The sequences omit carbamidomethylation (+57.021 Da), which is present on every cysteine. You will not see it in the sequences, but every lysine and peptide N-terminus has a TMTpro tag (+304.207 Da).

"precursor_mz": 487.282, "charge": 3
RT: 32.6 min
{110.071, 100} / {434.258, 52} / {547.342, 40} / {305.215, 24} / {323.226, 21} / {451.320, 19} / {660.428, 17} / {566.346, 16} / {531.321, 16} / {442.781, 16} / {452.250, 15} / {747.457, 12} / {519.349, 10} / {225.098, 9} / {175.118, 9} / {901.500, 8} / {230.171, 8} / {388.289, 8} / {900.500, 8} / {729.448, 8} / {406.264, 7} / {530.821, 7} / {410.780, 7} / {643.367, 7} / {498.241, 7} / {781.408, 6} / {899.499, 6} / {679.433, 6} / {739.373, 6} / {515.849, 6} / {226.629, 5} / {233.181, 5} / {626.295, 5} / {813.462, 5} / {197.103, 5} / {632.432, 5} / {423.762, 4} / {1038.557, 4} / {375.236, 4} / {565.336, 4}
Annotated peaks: 451.320: y1 | 566.346: y2 | 679.433: y3 | 452.250: b1 | 565.336: b2 | 781.408: b4 | 305.215: cleaved tag
Proposed peptide: M(+15.99)ISEIDK, 90%
Mods: oxidation on M1
Elemental formula: C51[13C]14H112N10[15N]4O20S
Monoisotopic mass: 1458.8249 Da
Share of listed intensity explained: 17%
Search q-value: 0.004
Protein: Centrin-2 (CETN2, P41208)
Protein positions: 72-78
Organism: Homo sapiens
Precursor neutral mass: 1458.824 Da

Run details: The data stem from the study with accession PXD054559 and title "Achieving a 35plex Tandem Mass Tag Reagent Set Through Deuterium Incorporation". The origin of the sample is Homo sapiens. Experimental condition: material: cells. The digest was prepared with trypsin. Fragmentation was carried out by HCD.